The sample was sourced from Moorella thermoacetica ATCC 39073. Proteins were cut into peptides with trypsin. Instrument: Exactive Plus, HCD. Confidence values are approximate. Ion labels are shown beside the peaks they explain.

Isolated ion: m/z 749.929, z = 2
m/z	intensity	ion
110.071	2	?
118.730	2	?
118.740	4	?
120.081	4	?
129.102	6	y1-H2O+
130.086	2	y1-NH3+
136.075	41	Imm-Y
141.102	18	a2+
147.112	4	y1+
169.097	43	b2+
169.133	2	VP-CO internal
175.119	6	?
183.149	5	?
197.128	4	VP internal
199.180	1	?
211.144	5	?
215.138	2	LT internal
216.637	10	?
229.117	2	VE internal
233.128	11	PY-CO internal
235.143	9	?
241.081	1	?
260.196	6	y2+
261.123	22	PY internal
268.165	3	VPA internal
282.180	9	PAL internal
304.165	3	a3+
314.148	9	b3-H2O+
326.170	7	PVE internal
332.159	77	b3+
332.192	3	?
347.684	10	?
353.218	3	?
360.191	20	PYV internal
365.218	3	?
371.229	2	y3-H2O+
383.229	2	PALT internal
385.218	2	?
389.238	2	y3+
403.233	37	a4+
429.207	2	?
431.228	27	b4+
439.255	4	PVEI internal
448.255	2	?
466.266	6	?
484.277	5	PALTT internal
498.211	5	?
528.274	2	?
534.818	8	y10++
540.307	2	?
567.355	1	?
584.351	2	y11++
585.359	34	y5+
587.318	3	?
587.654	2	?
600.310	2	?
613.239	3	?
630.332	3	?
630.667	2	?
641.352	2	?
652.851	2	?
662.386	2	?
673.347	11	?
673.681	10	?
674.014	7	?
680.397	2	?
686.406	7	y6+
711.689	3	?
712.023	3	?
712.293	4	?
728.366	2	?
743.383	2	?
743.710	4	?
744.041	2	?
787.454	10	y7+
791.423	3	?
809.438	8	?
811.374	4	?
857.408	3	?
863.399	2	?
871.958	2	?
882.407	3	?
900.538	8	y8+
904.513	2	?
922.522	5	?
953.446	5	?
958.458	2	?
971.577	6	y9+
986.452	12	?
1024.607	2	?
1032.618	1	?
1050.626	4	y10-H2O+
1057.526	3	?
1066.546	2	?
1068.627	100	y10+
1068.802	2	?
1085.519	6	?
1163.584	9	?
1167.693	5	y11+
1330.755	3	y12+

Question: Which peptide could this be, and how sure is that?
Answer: APYVPALTTPVEIK 99%
Probably co-isolated: RLDAGSQEEVPLAAVVDYC[+57.0215]R, charge 3, m/z 750.04; its peaks: y1+ 175.119, b3+ 385.218, y3+ 498.211, b6+ 600.310, y4+ 613.239, b7+ 728.366, y6+ 811.374, b8+ 857.408, y7+ 882.407, y8+ 953.446, b9+ 986.452, b10+ 1085.519, y10+ 1163.584